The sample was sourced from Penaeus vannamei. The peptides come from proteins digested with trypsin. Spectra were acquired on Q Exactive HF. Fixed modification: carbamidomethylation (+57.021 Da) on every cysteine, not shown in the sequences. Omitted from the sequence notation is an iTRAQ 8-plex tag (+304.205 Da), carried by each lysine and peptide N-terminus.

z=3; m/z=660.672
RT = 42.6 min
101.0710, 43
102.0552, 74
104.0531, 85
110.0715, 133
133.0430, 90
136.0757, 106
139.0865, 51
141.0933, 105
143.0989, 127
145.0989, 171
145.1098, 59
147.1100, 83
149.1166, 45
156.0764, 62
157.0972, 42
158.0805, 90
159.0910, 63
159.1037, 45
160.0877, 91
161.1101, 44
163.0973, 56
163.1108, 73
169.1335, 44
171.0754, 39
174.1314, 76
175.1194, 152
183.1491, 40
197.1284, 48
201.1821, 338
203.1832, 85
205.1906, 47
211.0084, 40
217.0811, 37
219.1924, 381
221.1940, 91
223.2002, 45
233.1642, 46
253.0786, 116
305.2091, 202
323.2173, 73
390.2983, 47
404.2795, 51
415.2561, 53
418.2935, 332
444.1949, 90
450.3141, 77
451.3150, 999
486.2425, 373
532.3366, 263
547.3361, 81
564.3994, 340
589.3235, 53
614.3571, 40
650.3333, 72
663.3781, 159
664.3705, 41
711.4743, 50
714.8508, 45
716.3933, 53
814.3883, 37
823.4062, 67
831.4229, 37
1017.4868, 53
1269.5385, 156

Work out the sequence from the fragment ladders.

With m/z 660.672 and charge 3+, the precursor has a neutral mass of 1978.994 Da.

The y series goes from the C-terminus, and its starting value is water plus a proton (19.018):
y1 451.3150: +432.2972 = K(+304.21)
y2 564.3994: +113.0844 = L/I
y3 711.4743: +147.0749 = F
Last y ion to whole peptide (MH+): 1268.53 = an open gap

Start at 1.007 (a proton) and follow the b series from the N-terminus:
b1 418.2935: +417.2862 = L/I with the terminal +304.21
b2 532.3366: +114.0431 = N
b3 663.3781: +131.0415 = M
b4 823.4062: +160.0281 = C(+57.02)
b? 1269.5385: +446.1323 = an open gap
Spacing between the final b ion and MH+ minus water: 692.45 = an open gap

Putting the steps together: LNMC[446.1323]FLK. This is not a full sequence. Mass does not tell L from I, so L stands for either.

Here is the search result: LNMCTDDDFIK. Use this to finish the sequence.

TDDD weighs 446.129, for the gap of 446.1323.
Its calculated mass is 1978.995 Da, and the precursor gives 1978.994.

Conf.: very strong, 99%
Ions assigned: {"451.3150": "y1", "564.3994": "y2", "418.2935": "b1", "532.3366": "b2", "305.2091": "tag ion", "663.3781": "b3", "1269.5385": "b8", "133.0430": "immonium C(cam)", "104.0531": "immonium M", "823.4062": "b4", "711.4743": "y3", "390.2983": "a1"}